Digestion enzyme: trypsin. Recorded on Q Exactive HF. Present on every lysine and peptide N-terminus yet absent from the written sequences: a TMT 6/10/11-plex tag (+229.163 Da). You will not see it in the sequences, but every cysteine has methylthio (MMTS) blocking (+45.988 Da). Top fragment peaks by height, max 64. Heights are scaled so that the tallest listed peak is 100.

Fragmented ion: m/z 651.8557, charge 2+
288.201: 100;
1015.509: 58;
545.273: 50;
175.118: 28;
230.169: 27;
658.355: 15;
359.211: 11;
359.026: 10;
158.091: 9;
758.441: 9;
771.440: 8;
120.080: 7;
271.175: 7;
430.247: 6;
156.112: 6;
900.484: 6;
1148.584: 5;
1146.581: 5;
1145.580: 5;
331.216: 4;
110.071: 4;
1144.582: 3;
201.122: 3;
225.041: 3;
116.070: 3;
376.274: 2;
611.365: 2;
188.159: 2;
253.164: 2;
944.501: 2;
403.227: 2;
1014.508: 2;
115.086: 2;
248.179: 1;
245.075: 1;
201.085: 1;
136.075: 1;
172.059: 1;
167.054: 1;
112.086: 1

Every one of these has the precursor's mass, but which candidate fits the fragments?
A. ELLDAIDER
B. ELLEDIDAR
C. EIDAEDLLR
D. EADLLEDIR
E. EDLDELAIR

Chosen: D (EADLLEDIR).

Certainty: almost certain, 99%
Peak identities: {"y1": 175.12, "y2": 288.20, "y3": 403.23, "y6": 758.44, "y8": 944.50, "b1": 359.21, "b2": 430.25, "b3": 545.27, "b4": 658.36, "b5": 771.44, "b6": 900.48, "b7": 1015.51, "y1-NH3": 158.09, "y2-NH3": 271.18, "a1": 331.22, "ED internal": 245.08, "imm R-NH3": 112.09, "whole tag": 230.17}